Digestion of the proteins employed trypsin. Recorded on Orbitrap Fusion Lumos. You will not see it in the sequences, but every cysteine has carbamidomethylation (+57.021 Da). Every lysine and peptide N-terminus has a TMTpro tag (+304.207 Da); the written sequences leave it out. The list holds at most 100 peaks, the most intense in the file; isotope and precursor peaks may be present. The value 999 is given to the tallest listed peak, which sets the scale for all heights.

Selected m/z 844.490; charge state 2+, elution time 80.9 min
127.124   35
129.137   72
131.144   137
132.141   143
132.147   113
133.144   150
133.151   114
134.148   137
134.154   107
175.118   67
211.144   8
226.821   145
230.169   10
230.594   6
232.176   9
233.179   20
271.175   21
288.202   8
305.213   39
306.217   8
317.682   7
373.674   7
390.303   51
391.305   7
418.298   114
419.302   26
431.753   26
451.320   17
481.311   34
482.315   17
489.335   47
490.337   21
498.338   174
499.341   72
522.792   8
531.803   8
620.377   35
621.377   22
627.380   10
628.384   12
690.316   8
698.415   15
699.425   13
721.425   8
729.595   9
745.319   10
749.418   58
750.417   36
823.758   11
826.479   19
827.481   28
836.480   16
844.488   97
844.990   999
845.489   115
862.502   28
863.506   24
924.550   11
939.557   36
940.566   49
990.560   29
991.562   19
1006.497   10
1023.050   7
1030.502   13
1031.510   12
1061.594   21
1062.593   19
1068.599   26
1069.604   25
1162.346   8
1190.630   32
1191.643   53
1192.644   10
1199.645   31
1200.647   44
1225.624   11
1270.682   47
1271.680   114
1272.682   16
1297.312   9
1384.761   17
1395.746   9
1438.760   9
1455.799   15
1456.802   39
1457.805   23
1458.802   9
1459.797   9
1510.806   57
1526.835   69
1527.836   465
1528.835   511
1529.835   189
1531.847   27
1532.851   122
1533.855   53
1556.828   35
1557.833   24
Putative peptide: LAMELQAEPIIR (very strong)
Modified residues: only the fixed ones
Molecular formula: C69[13C]7H131N17[15N]2O21S
Share of listed intensity explained: 41%
Backbone bonds with an ion: 10 of 11
Precursor neutral mass: 1686.965 Da
Residues whose order the peaks leave open: P9-I10
Assignments: 127.124 (reporter) | 129.137 (reporter) | 131.144 (reporter) | 132.141 (reporter) | 132.147 (reporter) | 133.144 (reporter) | 133.151 (reporter) | 134.148 (reporter) | 134.154 (reporter) | 175.118 (y1) | 271.175 (y2-NH3) | 288.202 (y2) | 305.213 (whole tag) | 306.217 (whole tag iso1) | 390.303 (a1) | 391.305 (a1 iso1) | 418.298 (b1) | 419.302 (b1 iso1) | 481.311 (y4-NH3) | 482.315 (y4-NH3 iso1) | 489.335 (b2) | 490.337 (b2 iso1) | 498.338 (y4) | 499.341 (y4 iso1) | 620.377 (b3) | 621.377 (b3 iso1) | 627.380 (y5) | 698.415 (y6) | 721.425 (a4) | 749.418 (b4) | 750.417 (b4 iso1) | 826.479 (y7) | 844.488 (precursor++) | 862.502 (b5) | 863.506 (b5 iso1) | 939.557 (y8) | 990.560 (b6) | 991.562 (b6 iso1) | 1061.594 (b7) | 1062.593 (b7 iso1) | 1068.599 (y9) | 1069.604 (y9 iso1) | 1190.630 (b8) | 1199.645 (y10) | 1200.647 (y10 iso1) | 1270.682 (y11)